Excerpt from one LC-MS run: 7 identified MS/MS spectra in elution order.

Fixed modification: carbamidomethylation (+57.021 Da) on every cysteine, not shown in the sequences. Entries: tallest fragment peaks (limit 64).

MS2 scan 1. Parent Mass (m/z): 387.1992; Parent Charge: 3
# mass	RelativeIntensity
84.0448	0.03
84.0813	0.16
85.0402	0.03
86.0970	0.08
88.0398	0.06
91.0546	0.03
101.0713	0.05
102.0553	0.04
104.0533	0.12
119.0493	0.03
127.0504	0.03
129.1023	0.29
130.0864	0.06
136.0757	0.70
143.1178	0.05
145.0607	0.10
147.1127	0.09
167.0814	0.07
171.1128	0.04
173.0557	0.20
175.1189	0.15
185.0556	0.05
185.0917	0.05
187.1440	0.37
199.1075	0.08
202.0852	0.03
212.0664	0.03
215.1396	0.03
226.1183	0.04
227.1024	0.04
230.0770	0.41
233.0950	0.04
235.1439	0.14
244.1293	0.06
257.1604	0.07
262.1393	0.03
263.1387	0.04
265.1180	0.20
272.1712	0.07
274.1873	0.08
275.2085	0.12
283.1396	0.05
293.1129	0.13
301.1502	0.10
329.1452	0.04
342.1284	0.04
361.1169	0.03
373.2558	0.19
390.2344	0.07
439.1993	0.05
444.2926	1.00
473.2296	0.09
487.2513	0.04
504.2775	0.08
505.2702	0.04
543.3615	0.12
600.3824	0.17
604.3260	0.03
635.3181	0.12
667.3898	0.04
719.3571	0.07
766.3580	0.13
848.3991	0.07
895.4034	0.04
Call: TLPEDVDKDK (prob. 99%)
Precursor error: -0.9 ppm
Protein's organism: Segatella baroniae
Assigned peaks:
187.1440,a2
129.1023,y1-H2O
84.0813,immonium K-NH3
473.2296,y8 2+
147.1127,y1
86.0970,immonium L/I
390.2344,y3
848.3991,y7
719.3571,y6
88.0398,immonium D
130.0864,y1-NH3
244.1293,y2-H2O
487.2513,y4-H2O
102.0553,immonium E
215.1396,b2
262.1393,y2
84.0448,immonium E-H2O
604.3260,y5

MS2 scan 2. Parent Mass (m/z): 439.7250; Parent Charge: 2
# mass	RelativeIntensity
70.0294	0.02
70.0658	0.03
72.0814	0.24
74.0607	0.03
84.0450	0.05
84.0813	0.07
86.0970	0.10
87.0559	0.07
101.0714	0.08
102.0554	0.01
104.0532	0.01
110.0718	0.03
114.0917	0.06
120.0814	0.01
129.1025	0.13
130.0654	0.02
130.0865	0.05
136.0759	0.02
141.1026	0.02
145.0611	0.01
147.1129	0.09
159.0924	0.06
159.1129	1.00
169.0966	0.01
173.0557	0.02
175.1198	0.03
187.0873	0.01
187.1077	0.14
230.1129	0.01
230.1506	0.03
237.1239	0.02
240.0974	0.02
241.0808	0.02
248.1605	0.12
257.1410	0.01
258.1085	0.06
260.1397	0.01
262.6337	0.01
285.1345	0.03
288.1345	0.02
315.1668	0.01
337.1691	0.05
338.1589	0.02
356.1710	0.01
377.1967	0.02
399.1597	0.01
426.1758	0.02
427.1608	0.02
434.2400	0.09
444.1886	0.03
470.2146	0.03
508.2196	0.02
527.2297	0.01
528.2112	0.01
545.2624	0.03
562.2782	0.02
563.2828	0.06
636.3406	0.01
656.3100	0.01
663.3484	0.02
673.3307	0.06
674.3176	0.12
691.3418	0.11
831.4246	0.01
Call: SVQEWTK with an M+1 precursor (prob. 99%)
Protein's organism: Segatella baroniae
Assigned peaks:
159.1129,a2
72.0814,immonium V
187.1077,b2
129.1025,y1-H2O
248.1605,y2
674.3176,y5-NH3
691.3418,y5
147.1129,y1
434.2400,y3
101.0714,immonium Q
84.0813,immonium K-NH3
563.2828,y4
673.3307,y5-H2O
159.0924,immonium W
258.1085,internal-QE
84.0450,immonium E-H2O
337.1691,y5-H2O 2+
130.0865,y1-NH3
444.1886,internal-QEW
74.0607,immonium T
230.1506,y2-H2O
240.0974,internal-QE-H2O
426.1758,internal-QEW-H2O
288.1345,internal-WT
315.1668,b3
260.1397,internal-WT-CO
230.1129,internal-QE-CO
102.0554,immonium E
169.0966,b2-H2O

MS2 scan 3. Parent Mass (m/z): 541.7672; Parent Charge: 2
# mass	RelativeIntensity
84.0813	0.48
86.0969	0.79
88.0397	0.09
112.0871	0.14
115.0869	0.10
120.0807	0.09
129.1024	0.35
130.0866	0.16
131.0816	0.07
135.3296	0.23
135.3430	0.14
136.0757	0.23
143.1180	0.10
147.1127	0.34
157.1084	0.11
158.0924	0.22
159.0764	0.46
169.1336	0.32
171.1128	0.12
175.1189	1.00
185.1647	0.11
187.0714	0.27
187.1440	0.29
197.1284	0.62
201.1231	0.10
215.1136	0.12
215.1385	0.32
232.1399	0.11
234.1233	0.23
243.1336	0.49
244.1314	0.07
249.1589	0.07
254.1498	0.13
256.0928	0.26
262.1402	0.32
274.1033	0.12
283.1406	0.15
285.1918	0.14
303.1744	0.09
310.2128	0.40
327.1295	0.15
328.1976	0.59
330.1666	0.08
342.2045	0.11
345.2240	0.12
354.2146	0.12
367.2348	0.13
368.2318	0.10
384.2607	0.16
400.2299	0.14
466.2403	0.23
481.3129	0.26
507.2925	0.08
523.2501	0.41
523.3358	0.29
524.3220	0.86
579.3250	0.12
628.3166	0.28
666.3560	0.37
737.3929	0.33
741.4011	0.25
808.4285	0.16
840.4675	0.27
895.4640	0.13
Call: DASAASIYGAR with an M+1 precursor (prob. 99%)
Protein's organism: Segatella baroniae
Assigned peaks:
175.1189,y1
86.0969,immonium L/I
159.0764,a2
666.3560,y6
737.3929,y7
187.0714,b2
256.0928,b3-H2O
466.2403,y4
136.0757,immonium Y
158.0924,y1-NH3
808.4285,y8
327.1295,b4-H2O
112.0871,immonium R-NH3
895.4640,y9
274.1033,b3
579.3250,y5
157.1084,y1-H2O
88.0397,a1
303.1744,y3

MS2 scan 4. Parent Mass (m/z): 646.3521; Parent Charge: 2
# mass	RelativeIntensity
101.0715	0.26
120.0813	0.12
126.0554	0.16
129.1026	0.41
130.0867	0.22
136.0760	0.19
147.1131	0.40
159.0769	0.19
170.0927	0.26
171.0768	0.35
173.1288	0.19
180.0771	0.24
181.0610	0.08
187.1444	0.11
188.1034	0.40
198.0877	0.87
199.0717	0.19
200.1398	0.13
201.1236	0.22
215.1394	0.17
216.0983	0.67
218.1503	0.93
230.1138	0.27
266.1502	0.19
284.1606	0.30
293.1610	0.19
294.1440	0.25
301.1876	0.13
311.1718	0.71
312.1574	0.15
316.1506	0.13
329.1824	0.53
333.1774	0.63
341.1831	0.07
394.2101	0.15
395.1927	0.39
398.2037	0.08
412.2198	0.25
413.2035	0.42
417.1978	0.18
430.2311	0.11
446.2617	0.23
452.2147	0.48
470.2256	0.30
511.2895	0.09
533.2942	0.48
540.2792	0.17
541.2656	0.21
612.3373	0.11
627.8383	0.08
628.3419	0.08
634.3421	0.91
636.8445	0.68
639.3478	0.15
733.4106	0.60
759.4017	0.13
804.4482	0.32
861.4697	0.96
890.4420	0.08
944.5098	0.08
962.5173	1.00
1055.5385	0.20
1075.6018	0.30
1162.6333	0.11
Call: QSITGAVTSIDAK with an M+1 precursor (prob. 99%)
Protein's organism: Segatella baroniae
Assigned peaks:
962.5173,y10
861.4697,y9
218.1503,y2
634.3421,y6
198.0877,b2-H2O
311.1718,b3-H2O
636.8445,parent-H2O 2+
216.0983,b2
333.1774,y3
733.4106,y7
329.1824,b3
533.2942,y5
413.2035,b4-NH3
129.1026,y1-H2O
147.1131,y1
188.1034,a2
804.4482,y8
1075.6018,y11
470.2256,b5-NH3
230.1138,internal-TGA
101.0715,a1
412.2198,b4-H2O
446.2617,y4
130.0867,y1-NH3
201.1236,y2-NH3
541.2656,b6-NH3
1055.5385,b11-H2O
199.0717,b2-NH3
159.0769,internal-TG
417.1978,internal-TSID
215.1394,internal-IT
540.2792,b6-H2O
394.2101,y8-NH3 2+
312.1574,b3-NH3
639.3478,b7-H2O
200.1398,y2-H2O
316.1506,y3-NH3
301.1876,a3
187.1444,internal-IT-CO
430.2311,b4
1162.6333,y12
944.5098,y10-H2O

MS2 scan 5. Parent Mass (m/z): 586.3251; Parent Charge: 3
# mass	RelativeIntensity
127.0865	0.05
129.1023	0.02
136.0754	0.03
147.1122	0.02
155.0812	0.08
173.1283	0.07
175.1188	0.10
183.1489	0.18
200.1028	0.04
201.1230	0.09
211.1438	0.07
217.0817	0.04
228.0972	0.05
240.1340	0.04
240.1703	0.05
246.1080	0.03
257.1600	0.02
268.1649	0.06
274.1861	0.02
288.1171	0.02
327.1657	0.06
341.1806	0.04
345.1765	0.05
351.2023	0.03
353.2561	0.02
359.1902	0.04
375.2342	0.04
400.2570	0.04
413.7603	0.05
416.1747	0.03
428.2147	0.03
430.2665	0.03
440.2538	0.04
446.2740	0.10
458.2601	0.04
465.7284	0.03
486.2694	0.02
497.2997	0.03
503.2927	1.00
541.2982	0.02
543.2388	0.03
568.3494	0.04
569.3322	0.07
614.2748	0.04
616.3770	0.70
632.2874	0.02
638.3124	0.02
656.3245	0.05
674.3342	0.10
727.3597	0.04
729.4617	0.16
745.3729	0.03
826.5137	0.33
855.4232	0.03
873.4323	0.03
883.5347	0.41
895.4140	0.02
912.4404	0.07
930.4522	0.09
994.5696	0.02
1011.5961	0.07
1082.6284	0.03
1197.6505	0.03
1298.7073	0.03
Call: ISGTVTDAQGPIIGATVR with an M+1 precursor (prob. 99%)
Protein's organism: Segatella baroniae
Assigned peaks:
503.2927,y5
616.3770,y6
883.5347,y9
826.5137,y8
183.1489,internal-PI-CO
729.4617,y7
446.2740,y4
674.3342,b7
175.1188,y1
201.1230,b2
930.4522,b10
155.0812,internal-GP
173.1283,a2
912.4404,b10-H2O
211.1438,internal-PI
1011.5961,y10
268.1649,internal-GPI
413.7603,y8 2+
127.0865,internal-GP-CO
345.1765,internal-SGTV
656.3245,b7-H2O
228.0972,internal-SGT-H2O
341.1806,b4-H2O
727.3597,b8-H2O
375.2342,y3
458.2601,b5
359.1902,b4
217.0817,internal-TD
440.2538,b5-H2O
240.1340,b3-H2O
200.1028,internal-AQ
1298.7073,y13
1197.6505,y12
745.3729,b8
1082.6284,y11
416.1747,internal-TDAQ
430.2665,a5
873.4323,b9
246.1080,internal-SGT
855.4232,b9-H2O
497.2997,y10-H2O 2+
257.1600,y2-NH3
541.2982,b6-H2O
486.2694,y5-NH3
274.1861,y2
288.1171,internal-TDA
994.5696,y10-NH3

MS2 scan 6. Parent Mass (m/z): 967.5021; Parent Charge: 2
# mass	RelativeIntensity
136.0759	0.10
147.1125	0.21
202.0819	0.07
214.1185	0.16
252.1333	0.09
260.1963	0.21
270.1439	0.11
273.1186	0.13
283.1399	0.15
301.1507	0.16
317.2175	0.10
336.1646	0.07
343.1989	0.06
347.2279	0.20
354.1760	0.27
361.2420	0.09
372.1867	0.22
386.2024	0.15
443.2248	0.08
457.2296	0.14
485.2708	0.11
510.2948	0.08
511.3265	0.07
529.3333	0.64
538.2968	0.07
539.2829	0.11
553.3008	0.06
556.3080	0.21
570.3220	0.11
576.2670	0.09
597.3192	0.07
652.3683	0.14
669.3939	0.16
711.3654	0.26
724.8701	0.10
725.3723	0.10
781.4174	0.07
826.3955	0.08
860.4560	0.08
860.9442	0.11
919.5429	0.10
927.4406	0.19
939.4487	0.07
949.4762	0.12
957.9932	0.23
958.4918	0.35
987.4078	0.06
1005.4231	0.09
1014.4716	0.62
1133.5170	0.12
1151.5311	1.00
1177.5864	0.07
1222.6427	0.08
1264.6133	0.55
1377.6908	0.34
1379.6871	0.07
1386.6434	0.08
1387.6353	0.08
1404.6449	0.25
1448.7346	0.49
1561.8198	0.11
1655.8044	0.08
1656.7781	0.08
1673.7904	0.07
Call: VNSAIALLHSTDNSYSLK with an M+1 precursor (prob. 99%)
Protein's organism: Segatella baroniae
Assigned peaks:
1151.5311,y10
1014.4716,y9
1264.6133,y11
1448.7346,y13
958.4918,parent-NH3 2+
1377.6908,y12
354.1760,b4-H2O
711.3654,y6
957.9932,parent-H2O 2+
372.1867,b4
260.1963,y2
147.1125,y1
556.3080,b6
347.2279,y3
927.4406,y8
301.1507,b3
669.3939,b7
214.1185,b2
283.1399,b3-H2O
386.2024,internal-NSAI
652.3683,b7-NH3
273.1186,internal-NSA
1133.5170,y10-H2O
485.2708,b5
539.2829,b6-NH3
1561.8198,y14
919.5429,b9
136.0759,immonium Y
725.3723,y13 2+ isotope
724.8701,y13 2+
576.2670,y10 2+
860.4560,y16 2+
1222.6427,b12
826.3955,y7
1656.7781,b16-NH3
1655.8044,b16-H2O
510.2948,y4
202.0819,internal-NS
597.3192,y5
538.2968,b6-H2O
781.4174,y14 2+
343.1989,internal-SAIA

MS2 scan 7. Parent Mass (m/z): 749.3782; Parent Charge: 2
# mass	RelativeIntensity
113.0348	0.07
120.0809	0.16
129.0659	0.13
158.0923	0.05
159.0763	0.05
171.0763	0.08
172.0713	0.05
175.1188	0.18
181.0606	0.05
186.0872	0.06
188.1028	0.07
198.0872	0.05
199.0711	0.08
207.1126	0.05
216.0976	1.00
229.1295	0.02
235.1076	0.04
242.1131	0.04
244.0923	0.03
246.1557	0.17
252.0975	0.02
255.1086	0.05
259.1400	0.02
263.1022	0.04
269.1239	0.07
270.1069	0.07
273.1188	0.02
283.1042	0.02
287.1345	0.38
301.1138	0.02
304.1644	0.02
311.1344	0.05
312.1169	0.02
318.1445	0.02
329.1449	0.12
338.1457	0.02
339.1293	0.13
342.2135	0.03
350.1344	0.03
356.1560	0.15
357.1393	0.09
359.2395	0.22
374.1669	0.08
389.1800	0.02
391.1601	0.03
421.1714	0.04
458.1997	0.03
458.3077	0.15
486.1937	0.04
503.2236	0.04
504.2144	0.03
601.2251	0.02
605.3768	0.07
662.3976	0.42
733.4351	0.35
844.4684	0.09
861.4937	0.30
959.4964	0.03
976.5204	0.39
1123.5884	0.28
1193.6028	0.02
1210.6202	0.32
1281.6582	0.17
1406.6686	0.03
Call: TNASFDQAGFVLAR with an M+1 precursor (prob. 99%)
Protein's organism: Segatella baroniae
Assigned peaks:
216.0976,b2
662.3976,y6
976.5204,y9
287.1345,b3
733.4351,y7
1210.6202,y11
861.4937,y8
1123.5884,y10
359.2395,y3
175.1188,y1
246.1557,y2
1281.6582,y12
120.0809,immonium F
458.3077,y4
356.1560,b4-H2O
129.0659,internal-AG
357.1393,b4-NH3
844.4684,y8-NH3
374.1669,b4
199.0711,b2-NH3
188.1028,a2
605.3768,y5
269.1239,b3-H2O
270.1069,b3-NH3
186.0872,internal-NA
207.1126,internal-SF-CO
158.0923,y1-NH3
198.0872,b2-H2O
159.0763,internal-AS
255.1086,internal-NAS-H2O
503.2236,b5-H2O
235.1076,internal-SF
421.1714,internal-ASFD
263.1022,internal-FD
350.1344,internal-SFD
959.4964,y9-NH3
391.1601,internal-FDQ
244.0923,internal-DQ
342.2135,y3-NH3
229.1295,y2-NH3
273.1188,internal-NAS
304.1644,internal-GFV
1193.6028,y11-NH3
259.1400,a3

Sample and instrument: Species of origin: Segatella baroniae B14. The sample: strain: B14; material: cells; medium: M2-B. Protease for the digest: trypsin. MS/MS on Q Exactive HF, fragmentation by HCD.